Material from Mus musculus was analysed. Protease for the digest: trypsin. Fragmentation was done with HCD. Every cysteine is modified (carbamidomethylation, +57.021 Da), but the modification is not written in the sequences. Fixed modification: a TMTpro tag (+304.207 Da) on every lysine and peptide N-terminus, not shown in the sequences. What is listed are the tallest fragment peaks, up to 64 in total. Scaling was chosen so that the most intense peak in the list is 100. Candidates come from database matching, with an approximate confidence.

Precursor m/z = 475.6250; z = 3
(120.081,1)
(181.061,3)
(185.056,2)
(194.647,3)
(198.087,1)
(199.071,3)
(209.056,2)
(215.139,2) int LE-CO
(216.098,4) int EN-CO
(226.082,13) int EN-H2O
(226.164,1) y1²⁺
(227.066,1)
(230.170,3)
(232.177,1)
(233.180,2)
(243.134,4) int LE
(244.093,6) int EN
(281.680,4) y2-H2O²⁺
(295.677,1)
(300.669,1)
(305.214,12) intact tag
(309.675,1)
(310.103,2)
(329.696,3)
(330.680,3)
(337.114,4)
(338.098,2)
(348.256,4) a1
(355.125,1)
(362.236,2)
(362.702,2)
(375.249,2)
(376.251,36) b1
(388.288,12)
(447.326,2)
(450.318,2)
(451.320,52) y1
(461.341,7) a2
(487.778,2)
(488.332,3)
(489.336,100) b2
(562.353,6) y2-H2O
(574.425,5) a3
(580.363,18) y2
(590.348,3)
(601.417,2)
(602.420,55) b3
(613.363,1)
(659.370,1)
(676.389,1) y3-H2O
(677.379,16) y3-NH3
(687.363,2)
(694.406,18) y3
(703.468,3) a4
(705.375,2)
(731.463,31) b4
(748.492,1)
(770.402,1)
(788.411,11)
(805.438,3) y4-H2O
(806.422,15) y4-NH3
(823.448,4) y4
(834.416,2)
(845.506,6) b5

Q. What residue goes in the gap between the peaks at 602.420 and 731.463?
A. gap=129.043; residue=glutamate (E); residue mass=129.043

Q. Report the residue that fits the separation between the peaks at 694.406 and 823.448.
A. The gap amounts to 129.042; the matching residue is glutamate (E) at residue mass 129.043.

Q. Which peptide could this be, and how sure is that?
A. ALLENEK 99%

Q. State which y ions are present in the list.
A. y1, y2, y3 and y4.

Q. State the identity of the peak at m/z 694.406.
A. m/z 694.406 is assigned as y3, that is, the last 3 residues (NEK), charge 1+.

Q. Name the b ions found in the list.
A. b1, b2, b3, b4 and b5.

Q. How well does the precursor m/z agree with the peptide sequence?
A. The error is 0.0 ppm relative to the theoretical m/z of 475.6250.